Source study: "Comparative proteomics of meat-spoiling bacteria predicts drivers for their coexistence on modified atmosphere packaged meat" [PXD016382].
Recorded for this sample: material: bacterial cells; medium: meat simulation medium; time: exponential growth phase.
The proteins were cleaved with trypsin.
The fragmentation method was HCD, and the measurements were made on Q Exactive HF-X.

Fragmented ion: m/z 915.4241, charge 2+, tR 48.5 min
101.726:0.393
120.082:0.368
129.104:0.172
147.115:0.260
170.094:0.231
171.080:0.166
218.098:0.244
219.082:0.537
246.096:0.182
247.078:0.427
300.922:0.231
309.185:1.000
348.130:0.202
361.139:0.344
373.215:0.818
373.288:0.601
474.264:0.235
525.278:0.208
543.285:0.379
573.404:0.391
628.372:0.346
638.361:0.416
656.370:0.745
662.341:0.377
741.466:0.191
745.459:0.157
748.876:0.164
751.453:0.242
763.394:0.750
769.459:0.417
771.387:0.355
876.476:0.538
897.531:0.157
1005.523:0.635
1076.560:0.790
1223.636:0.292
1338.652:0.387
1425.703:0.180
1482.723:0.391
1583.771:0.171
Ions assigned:
147.115 → y1
373.215 → y3
474.264 → y4
662.341 → y6
763.394 → y7
876.476 → y8
1005.523 → y9
1076.560 → y10
1223.636 → y11
1338.652 → y12
1425.703 → y13
1482.723 → y14
1583.771 → y15
247.078 → b2
348.130 → b3
129.104 → y1-H2O
219.082 → a2
361.139 → int(TGSD)
120.082 → Imm-F
Leading candidate: N(deam)MTGSDFAEITSTTPEK
Confidence: 0.85
Next best: something else, 0.15
Chemical formula: C76H120N18O32S
Bond coverage: 13 of 16
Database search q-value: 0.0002
Order taken from the database: N1-M2, S12-T13, P15-E16